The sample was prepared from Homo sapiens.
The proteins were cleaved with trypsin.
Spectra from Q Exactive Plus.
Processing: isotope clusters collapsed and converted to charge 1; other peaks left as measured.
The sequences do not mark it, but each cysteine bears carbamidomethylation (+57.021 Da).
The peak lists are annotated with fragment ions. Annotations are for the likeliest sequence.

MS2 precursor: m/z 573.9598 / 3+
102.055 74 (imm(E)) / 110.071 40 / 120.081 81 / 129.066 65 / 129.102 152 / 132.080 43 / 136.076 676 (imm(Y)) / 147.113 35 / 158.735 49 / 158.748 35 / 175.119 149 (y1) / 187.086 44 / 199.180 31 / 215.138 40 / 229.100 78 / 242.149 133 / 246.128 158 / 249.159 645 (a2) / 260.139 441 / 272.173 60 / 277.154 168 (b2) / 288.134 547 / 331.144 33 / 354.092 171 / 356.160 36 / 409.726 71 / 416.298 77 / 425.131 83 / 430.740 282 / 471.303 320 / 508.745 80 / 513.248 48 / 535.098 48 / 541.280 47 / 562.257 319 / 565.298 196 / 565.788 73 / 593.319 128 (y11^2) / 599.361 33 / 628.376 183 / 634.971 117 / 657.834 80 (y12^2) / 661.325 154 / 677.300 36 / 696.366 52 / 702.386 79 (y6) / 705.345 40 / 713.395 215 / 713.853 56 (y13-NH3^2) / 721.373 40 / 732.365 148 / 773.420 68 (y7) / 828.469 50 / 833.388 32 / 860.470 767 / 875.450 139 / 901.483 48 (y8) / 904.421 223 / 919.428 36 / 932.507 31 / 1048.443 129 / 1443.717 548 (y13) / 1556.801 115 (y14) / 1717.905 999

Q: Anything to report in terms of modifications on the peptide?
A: The answer is no.

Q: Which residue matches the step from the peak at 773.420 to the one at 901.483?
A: Gap: 128.063 | Match: glutamine (Q) | Residue mass: 128.059

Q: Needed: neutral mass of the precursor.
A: 1718.858 Da, which is the difference m/z − 1.00728 multiplied by 3.

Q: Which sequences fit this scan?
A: {"YLEEGNIQAAEAQKR": "confident"}

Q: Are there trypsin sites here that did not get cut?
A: Cleavage did not occur after K14; the total is 1.